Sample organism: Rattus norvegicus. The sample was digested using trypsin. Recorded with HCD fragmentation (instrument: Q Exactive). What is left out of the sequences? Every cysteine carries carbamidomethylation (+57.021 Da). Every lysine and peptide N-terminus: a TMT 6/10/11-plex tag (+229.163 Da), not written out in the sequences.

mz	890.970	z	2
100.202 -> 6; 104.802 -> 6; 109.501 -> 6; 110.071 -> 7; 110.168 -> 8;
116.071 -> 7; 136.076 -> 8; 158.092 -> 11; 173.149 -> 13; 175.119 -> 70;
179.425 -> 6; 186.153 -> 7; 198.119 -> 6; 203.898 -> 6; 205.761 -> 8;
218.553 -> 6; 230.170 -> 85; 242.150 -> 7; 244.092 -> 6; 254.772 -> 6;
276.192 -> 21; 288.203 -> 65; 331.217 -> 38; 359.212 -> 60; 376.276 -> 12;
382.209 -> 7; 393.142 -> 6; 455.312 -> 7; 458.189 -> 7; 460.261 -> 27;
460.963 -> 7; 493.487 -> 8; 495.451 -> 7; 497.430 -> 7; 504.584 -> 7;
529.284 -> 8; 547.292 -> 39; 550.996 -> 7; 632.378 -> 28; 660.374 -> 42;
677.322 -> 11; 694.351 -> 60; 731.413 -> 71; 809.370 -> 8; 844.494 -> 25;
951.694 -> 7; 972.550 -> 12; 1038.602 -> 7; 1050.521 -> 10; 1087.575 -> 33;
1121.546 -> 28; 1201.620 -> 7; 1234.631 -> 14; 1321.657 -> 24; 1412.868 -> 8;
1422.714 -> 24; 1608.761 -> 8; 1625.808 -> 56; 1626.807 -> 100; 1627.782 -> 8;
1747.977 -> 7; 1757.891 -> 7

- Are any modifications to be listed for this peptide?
  Negative.

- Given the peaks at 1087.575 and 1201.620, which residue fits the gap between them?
  The gap amounts to 114.045; the matching residue is asparagine (N) at residue mass 114.043.

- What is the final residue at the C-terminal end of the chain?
  Arginine [R].

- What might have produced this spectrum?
  * ETSIALQDNYEIR - very strong, 99%

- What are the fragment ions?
  - imm(Y), 136.076
- y(1)-NH3, 158.092
- y(1), 175.119
- whole tag, 230.170
- internal LQ, 242.150
- internal QD, 244.092
- y(2), 288.203
- a(1), 331.217
- b(1), 359.212
- b(2), 460.261
- b(3)-H2O, 529.284
- b(3), 547.292
- a(4), 632.378
- b(4), 660.374
- y(5)-NH3, 677.322
- y(5), 694.351
- b(5), 731.413
- y(6), 809.370
- b(6), 844.494
- b(7), 972.550
- y(8), 1050.521
- b(8), 1087.575
- y(9), 1121.546
- b(9), 1201.620
- y(10), 1234.631
- y(11), 1321.657
- y(12), 1422.714

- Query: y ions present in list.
  y1, y2, y5, y6, y8, y9, y10, y11 and y12.

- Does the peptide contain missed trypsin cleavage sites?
  No missed cleavages.

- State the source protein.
  Dedicator of cytokinesis 11 (Dock11, A0A0G2JV16), residues 1135 to 1147.

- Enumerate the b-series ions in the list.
  b1, b2, b3, b4, b5, b6, b7, b8 and b9.